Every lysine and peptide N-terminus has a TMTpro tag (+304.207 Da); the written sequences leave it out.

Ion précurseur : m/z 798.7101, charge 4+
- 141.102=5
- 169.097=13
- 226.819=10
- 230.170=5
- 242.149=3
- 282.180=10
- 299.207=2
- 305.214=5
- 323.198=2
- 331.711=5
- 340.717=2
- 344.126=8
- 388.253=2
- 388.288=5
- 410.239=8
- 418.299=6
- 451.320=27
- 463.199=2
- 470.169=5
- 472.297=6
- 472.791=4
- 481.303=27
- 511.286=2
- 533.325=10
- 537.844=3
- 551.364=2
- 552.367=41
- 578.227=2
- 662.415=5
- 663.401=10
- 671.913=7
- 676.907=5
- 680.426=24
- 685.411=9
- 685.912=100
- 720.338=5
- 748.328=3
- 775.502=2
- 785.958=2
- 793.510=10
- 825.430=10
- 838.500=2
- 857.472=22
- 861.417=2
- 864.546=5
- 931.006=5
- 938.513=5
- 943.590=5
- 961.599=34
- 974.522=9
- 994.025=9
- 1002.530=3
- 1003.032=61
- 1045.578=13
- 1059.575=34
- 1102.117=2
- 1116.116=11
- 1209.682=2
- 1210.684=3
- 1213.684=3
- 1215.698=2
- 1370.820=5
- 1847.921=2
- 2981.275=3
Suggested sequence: LDYELKPMDFSGIIPALQTK (secure, 99%)
PTMs: only the fixed ones
Elemental formula: C129[13C]21H242N26[15N]6O40S
Theoretical neutral mass: 3190.8133 Da
Precursor mass error: -0.6 ppm
Matched intensity: 86%
Bonds covered: 16 of 19
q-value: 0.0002
Neutral mass: 3190.811 Da
Order not shown by the fragments: Y3-E4, P7-D9
What each peak is:
- 141.102=5 int PA-28
- 169.097=13 int PA
- 226.819=10 ?
- 230.170=5 ?
- 242.149=3 int LQ
- 282.180=10 int IPA
- 299.207=2 ?
- 305.214=5 intact tag
- 323.198=2 ?
- 331.711=5 y3-18^2
- 340.717=2 y3^2
- 344.126=8 int PMD
- 388.253=2 y4-18^2
- 388.288=5 ?
- 410.239=8 int PALQ
- 418.299=6 b1
- 451.320=27 y1
- 463.199=2 ?
- 470.169=5 ?
- 472.297=6 y6-18^2
- 472.791=4 y6-17^2
- 481.303=27 y6^2
- 511.286=2 int PALQT
- 533.325=10 b2
- 537.844=3 y7^2
- 551.364=2 ?
- 552.367=41 y2
- 578.227=2 int PMDFS
- 662.415=5 y3-18
- 663.401=10 y3-17
- 671.913=7 ?
- 676.907=5 b6-18^2
- 680.426=24 y3
- 685.411=9 ?
- 685.912=100 b6^2
- 720.338=5 ?
- 748.328=3 ?
- 775.502=2 y4-18
- 785.958=2 ?
- 793.510=10 y4
- 825.430=10 b4
- 838.500=2 int YELK
- 857.472=22 b9^2
- 861.417=2 ?
- 864.546=5 y5
- 931.006=5 b10^2
- 938.513=5 b5
- 943.590=5 y6-18
- 961.599=34 y6
- 974.522=9 b11^2
- 994.025=9 b12-18^2
- 1002.530=3 ?
- 1003.032=61 b12^2
- 1045.578=13 ?
- 1059.575=34 b13^2
- 1102.117=2 ?
- 1116.116=11 b14^2
- 1209.682=2 ?
- 1210.684=3 ?
- 1213.684=3 ?
- 1215.698=2 ?
- 1370.820=5 b6
- 1847.921=2 ?
- 2981.275=3 ?

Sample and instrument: Peptides were generated by digestion with trypsin. MS used: Orbitrap Fusion Lumos.